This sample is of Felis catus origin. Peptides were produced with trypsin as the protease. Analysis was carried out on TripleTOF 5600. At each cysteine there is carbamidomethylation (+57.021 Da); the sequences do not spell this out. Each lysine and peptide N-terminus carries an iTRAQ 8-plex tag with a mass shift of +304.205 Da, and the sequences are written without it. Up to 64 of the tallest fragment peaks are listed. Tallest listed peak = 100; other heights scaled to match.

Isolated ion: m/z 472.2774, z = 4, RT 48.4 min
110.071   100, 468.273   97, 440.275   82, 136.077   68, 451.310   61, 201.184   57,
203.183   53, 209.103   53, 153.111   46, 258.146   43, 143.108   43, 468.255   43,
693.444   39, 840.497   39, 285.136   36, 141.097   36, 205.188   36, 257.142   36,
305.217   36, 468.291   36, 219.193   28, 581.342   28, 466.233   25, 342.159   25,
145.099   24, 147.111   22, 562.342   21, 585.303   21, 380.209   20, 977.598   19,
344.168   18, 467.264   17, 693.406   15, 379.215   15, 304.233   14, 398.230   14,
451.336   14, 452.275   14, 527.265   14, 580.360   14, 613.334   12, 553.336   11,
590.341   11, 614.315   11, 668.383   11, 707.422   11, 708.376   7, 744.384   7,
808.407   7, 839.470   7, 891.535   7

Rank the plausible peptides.
YLSGIAHFLEK
Assignment confidence: 0.99

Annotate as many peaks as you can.
Imm-H 110.071 | Imm-Y 136.077 | a1 440.275 | y1 451.310 | b1 468.273 | y2-H2O 562.342 | y2 580.360 | y7^2+ 581.342 | b3 668.383 | y3 693.444 | y4 840.497 | b6-H2O 891.535

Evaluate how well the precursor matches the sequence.
Theory gives m/z 472.2803; the error is then -6.2 ppm.

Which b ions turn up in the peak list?
b1 and b3.